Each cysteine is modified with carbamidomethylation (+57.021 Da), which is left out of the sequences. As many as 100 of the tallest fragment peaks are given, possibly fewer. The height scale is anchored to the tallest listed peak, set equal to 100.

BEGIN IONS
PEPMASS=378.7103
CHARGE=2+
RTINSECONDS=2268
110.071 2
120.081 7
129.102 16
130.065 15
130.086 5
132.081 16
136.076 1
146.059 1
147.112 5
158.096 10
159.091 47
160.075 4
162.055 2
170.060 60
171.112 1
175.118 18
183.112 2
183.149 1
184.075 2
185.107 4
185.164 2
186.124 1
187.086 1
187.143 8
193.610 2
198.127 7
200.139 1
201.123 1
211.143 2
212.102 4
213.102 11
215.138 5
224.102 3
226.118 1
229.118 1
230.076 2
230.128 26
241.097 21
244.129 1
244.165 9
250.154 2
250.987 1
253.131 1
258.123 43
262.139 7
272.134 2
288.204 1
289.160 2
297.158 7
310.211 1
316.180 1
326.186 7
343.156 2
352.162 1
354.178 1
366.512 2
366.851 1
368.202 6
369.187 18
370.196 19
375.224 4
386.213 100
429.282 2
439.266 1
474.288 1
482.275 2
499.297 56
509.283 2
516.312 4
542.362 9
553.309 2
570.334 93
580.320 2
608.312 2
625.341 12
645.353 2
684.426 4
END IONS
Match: WAIPNR
Conf.: 99%
Chemical formula: C35H53N11O8; Calculated mass: 755.4079 Da; Mass error: -2.4 ppm; Share of listed intensity explained: 59%; Precursor neutral mass: 755.406 Da; Order taken from the database: none
What each peak is:
* 175.118 = y1+
* 289.160 = y2+
* 386.213 = y3+
* 499.297 = y4+
* 250.154 = y4++
* 570.334 = y5+
* 258.123 = b2+
* 272.134 = y2-NH3+
* 368.202 = y3-H2O+
* 369.187 = y3-NH3+
* 482.275 = y4-NH3+
* 553.309 = y5-NH3+
* 230.128 = a2+
* 370.196 = prec-NH3++
* 183.149 = internal IP-CO
* 211.143 = internal IP
* 212.102 = internal PN
* 159.091 = imm. W

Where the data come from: The specimen is from Homo sapiens. Protease used: trypsin. Fragmentation by HCD.